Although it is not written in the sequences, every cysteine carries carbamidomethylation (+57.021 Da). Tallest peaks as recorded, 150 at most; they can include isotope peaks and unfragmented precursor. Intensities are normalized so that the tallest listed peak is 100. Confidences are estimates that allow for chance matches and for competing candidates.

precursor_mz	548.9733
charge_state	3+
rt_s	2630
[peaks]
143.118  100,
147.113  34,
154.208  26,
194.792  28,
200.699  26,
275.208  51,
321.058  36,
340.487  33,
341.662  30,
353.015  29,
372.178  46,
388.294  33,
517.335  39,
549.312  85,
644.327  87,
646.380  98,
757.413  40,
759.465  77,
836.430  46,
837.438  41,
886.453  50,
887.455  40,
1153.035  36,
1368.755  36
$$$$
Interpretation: GLTKEDLEIEEIKK (confidence 99%)
Theoretical neutral mass: 1643.8982 Da
Error: -0.1 ppm
Intensity explained: 61%
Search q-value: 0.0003
Order not fixed by the main ion series: G1-D6
What each peak is:
a2 143.118
y5 646.380
b6 644.327
y6 759.465
y2 275.208
b8 886.453
EIE internal 372.178
b7 757.413
b8 iso1 887.455
y4 517.335
y1 147.113
y3 388.294

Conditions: The sample was taken from Plasmodium berghei ANKA. Proteins separated by SDS-PAGE, 180-220 kDa band excised, in-gel trypsin digestion, TiO2 then Fe-NTA phosphopeptide enrichment; nanoLC C18 90 min gradient, Orbitrap Fusion Lumos DDA with HCD. Sample details: strain: ANKA. Digestion was done with trypsin. Instrument: Orbitrap Fusion Lumos.